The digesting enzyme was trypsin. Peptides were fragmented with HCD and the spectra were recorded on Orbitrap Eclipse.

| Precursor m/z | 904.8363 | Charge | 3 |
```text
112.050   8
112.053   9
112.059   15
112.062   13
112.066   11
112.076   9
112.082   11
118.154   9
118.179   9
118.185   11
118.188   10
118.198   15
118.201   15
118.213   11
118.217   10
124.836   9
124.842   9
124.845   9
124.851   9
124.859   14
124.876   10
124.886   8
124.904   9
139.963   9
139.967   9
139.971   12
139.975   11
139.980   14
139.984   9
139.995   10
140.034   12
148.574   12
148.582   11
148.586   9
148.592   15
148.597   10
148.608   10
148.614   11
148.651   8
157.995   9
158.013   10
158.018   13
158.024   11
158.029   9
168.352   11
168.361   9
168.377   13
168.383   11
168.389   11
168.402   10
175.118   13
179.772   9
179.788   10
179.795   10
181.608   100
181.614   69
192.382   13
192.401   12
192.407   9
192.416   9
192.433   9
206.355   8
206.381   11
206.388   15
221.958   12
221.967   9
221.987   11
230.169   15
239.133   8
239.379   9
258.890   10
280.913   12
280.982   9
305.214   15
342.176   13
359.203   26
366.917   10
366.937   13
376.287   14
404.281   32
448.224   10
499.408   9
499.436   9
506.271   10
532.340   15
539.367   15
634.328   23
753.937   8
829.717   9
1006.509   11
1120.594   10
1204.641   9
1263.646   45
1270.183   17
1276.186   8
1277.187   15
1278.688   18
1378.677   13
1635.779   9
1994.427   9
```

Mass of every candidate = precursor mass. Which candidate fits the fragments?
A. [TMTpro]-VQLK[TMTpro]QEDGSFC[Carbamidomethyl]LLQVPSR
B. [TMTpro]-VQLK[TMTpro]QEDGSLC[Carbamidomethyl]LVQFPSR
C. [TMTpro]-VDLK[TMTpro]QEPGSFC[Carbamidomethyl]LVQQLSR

B = [TMTpro]-VQLK[TMTpro]QEDGSLC[Carbamidomethyl]LVQFPSR. The b and y ions that match come to 9 for A, 12 for B and 2 for C.

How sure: near certain, 99%
Peak annotations: [(175.12, "y1"), (359.20, "y3"), (506.27, "y4"), (634.33, "y5"), (1006.51, "y8"), (1263.65, "y11"), (1378.68, "y12"), (1635.78, "y14"), (404.28, "b1"), (532.34, "b2"), (539.37, "b4++"), (753.94, "b8++"), (342.18, "y3-NH3"), (376.29, "a1"), (305.21, "intact tag")]